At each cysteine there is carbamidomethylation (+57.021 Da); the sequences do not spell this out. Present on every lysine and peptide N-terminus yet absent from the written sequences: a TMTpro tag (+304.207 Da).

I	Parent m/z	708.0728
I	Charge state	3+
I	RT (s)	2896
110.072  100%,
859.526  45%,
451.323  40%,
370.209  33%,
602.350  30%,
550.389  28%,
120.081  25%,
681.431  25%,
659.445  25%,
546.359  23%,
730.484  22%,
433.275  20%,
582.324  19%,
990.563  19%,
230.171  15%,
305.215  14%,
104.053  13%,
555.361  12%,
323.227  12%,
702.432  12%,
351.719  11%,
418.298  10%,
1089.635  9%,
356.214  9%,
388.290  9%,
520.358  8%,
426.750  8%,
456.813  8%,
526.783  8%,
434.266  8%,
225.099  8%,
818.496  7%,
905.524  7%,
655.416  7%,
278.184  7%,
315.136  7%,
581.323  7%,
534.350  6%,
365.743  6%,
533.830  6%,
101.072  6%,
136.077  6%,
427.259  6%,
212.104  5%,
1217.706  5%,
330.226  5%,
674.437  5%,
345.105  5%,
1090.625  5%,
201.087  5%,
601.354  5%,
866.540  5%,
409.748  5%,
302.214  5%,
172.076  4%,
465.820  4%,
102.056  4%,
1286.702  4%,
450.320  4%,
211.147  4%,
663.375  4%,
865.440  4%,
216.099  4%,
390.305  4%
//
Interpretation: QLLAEMVQSHMVK
Confidence in the match: confident, 99%
Modified residues: only the fixed ones; Theoretical neutral mass: 2121.1935 Da; Bond coverage: 12 of 12; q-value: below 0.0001; Protein: von Willebrand factor A domain-containing protein 8 (Vwa8, Q8CC88); Position in protein: 428-440; Species: Mus musculus; Neutral mass: 2121.197 Da
Peak assignments:
immonium Q 101.07
immonium E 102.06
immonium M 104.05
immonium H 110.07
internal AE 201.09
internal QS 216.10
internal SH 225.10
whole tag 305.22
y4++ 409.75
internal LLAE 427.26
b1+ 433.28
y1+ 451.32
b2+ 546.36
y2+ 550.39
b3+ 659.45
y3+ 681.43
b4+ 730.48
y4+ 818.50
b5+ 859.53
y5+ 905.52
b6+ 990.56
b7+ 1089.64
b8+ 1217.71
b9-H2O+ 1286.70

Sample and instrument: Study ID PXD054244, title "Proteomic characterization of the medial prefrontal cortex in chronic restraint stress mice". Sample origin: Mus musculus. Sample conditions: material: medial prefrontal cortex. Protein digestion was performed with trypsin. Recorded on Orbitrap Fusion Lumos.